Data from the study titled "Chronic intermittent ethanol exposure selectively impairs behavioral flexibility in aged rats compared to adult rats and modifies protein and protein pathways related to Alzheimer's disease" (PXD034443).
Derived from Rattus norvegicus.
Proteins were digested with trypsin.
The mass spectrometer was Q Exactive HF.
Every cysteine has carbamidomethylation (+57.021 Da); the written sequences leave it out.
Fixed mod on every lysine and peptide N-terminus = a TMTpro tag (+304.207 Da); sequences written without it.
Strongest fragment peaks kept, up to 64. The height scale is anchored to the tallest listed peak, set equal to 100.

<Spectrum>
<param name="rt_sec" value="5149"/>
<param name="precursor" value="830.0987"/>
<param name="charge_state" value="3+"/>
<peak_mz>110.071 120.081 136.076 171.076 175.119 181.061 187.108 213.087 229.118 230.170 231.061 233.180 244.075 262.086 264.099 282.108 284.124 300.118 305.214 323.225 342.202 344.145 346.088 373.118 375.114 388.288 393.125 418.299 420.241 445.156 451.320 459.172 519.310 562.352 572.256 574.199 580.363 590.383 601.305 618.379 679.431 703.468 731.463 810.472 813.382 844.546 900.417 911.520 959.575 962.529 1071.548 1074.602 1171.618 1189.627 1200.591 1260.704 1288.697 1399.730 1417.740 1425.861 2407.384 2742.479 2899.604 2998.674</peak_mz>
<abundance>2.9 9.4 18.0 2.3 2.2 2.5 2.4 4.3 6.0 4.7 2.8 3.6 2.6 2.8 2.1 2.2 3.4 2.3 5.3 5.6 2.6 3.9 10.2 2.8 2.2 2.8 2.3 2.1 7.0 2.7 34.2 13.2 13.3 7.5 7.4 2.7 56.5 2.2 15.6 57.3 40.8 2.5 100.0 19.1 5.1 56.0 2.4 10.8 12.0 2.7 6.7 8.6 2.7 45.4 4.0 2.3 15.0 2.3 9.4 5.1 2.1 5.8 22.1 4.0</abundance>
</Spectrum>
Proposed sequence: DVVLIDDDVECTMVEK, probability 0.99
Explained intensity: 79%
Species: Rattus norvegicus
Observed mass: 2487.274 Da
Order not fixed by the main ion series: none
Marked peaks:
mz,ion
229.118,internal-ID
231.061,internal-DD
244.075,internal-CT-H2O
262.086,internal-CT
305.214,cleaved tag
342.202,internal-LID
344.145,internal-IDD
346.088,internal-DDD
375.114,internal-CTM-H2O
393.125,internal-CTM
420.241,b1
445.156,internal-DDDV
451.320,y1
459.172,internal-IDDD
519.310,b2
562.352,y2-H2O
580.363,y2
590.383,a3
618.379,b3
679.431,y3
703.468,a4
731.463,b4
810.472,y4
844.546,b5
911.520,y5
959.575,b6
1071.548,y6
1074.602,b7
1171.618,b8-H2O
1189.627,b8
1200.591,y7
1260.704,a9
1288.697,b9
1399.730,b10-H2O
1417.740,b10